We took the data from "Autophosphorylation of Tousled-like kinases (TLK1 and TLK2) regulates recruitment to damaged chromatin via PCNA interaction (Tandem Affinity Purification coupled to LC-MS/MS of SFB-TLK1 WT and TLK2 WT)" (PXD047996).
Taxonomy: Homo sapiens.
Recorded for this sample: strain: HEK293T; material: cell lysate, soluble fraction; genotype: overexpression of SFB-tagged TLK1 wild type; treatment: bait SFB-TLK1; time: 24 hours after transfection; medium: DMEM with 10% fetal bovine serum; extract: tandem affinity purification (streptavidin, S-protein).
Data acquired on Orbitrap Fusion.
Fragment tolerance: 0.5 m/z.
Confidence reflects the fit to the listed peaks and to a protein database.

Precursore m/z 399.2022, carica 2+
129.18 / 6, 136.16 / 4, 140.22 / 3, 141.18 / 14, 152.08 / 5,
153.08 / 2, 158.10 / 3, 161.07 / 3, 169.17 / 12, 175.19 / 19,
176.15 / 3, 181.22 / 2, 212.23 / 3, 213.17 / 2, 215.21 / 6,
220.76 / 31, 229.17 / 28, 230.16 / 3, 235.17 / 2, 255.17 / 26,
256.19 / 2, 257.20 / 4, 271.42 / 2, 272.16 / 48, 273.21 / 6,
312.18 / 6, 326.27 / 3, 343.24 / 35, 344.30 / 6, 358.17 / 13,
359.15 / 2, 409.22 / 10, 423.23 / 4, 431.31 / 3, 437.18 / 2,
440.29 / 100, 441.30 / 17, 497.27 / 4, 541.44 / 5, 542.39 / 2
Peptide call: [Acetyl]-M[Oxidation]APPPAR
Match confidence: 85%
Error: -0.4 ppm
Matched intensity: 57%
Backbone bonds with an ion: 3 of 6
From protein: Tumor necrosis factor receptor superfamily member 10A (TNFRSF10A, O00220)
Protein positions: 1-7
Measured neutral mass: 796.390 Da
Fragment annotation: 158.10 y1-NH3, 175.19 y1, 220.76 y4++, 229.17 y2-NH3, 326.27 y3-NH3, 343.24 y3, 358.17 b3, 359.15 b3 M+1, 423.23 y4-NH3, 437.18 b4-H2O, 440.29 y4, 441.30 y4 M+1